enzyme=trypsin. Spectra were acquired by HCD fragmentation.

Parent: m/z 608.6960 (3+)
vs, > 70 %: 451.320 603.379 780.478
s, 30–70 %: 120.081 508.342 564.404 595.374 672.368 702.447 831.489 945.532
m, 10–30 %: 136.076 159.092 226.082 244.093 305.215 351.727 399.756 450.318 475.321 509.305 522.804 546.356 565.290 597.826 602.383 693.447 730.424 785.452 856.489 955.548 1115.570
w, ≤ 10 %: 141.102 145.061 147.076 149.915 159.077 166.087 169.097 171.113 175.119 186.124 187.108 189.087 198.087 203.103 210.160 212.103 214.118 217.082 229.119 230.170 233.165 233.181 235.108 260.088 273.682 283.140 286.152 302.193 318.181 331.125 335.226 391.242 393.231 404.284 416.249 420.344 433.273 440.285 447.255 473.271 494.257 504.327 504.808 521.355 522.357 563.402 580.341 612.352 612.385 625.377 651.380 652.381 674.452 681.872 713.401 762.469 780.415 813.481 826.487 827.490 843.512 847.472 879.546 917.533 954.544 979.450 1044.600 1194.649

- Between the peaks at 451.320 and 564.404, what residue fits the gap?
  Spacing 113.084 -> leucine or isoleucine (L/I), residue mass 113.084.

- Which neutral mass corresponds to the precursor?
  1823.066 Da, from (m/z − 1.00728) × 3.

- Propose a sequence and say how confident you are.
  (+304.21)-GLAGVENVSELK(+304.21) (firm)

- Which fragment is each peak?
  169.097: internal-VS-H2O
186.124: internal-NV-CO
187.108: internal-VS
189.087: internal-SE-CO
214.118: internal-NV
217.082: internal-SE
226.082: internal-EN-H2O
229.119: internal-VE
244.093: internal-EN
305.215: tag ion
451.320: y1
475.321: b2
546.356: b3
564.404: y2
603.379: b4
674.452: a5
693.447: y3
702.447: b5
762.469: y4-H2O
780.478: y4
813.481: b6-H2O
831.489: b6
879.546: y5
917.533: a7
945.532: b7
1044.600: b8

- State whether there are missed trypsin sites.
  It has none.

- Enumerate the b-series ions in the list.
  b2, b3, b4, b5, b6, b7 and b8.

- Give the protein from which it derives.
  Glycogen phosphorylase, muscle form (Pygm, Q9WUB3), residues 18 to 29.

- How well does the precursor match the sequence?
  The deviation from the calculated m/z of 608.6956 is +0.7 ppm.